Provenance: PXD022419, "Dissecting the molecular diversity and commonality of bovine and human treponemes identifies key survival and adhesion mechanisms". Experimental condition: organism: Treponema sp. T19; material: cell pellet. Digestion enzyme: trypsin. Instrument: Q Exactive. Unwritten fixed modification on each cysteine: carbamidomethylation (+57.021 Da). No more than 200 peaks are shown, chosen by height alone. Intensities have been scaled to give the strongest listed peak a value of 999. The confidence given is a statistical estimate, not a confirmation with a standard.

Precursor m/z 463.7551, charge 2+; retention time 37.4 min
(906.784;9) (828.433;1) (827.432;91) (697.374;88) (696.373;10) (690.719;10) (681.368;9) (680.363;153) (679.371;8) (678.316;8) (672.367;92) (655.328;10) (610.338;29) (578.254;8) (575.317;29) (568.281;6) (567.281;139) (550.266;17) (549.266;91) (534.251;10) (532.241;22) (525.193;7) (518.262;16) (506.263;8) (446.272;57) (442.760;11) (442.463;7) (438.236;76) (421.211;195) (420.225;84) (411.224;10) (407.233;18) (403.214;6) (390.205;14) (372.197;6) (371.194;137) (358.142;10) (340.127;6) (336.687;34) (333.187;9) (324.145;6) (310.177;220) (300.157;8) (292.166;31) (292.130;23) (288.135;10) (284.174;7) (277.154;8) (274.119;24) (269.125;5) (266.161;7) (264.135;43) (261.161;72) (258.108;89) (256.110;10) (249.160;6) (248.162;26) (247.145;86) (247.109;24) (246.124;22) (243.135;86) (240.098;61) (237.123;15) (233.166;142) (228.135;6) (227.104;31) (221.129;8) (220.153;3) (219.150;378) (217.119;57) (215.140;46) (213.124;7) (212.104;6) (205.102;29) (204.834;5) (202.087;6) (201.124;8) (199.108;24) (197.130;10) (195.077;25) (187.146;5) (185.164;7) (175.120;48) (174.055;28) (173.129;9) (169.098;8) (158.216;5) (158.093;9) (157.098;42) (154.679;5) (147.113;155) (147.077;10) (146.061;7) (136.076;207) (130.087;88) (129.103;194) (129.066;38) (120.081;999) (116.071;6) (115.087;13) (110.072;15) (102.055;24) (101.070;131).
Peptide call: VFIEQYK
Conf.: 99%
Chemical formula: C45H67N9O12 | Precursor error: +5.1 ppm | Intensity explained: 78% | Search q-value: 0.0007 | Neutral mass: 925.496 Da | Order not fixed by the main ion series: none
Matched peaks: 120.081 -> immonium F, 219.150 -> a2, 310.177 -> y2, 136.076 -> immonium Y, 421.211 -> y3-NH3, 129.103 -> y1-H2O, 147.113 -> y1, 680.363 -> y5, 233.166 -> internal FI-CO, 567.281 -> y4, 371.194 -> internal IEQ, 101.070 -> immonium Q, 549.266 -> y4-H2O, 827.432 -> y6, 258.108 -> internal EQ, 130.087 -> y1-NH3, 243.135 -> internal IE, 247.145 -> b2, 420.225 -> y3-H2O, 438.236 -> y3, 261.161 -> internal FI, 240.098 -> internal EQ-H2O, 215.140 -> internal IE-CO, 264.135 -> internal QY-CO, 292.166 -> y2-H2O, 102.055 -> immonium E, 292.130 -> internal QY, 550.266 -> y4-H2O iso1, 518.262 -> internal FIEQ, 390.205 -> internal FIE, 681.368 -> y5 iso1, 568.281 -> y4 iso1, 372.197 -> internal IEQ iso1, 220.153 -> a2 iso1, 828.433 -> y6 iso1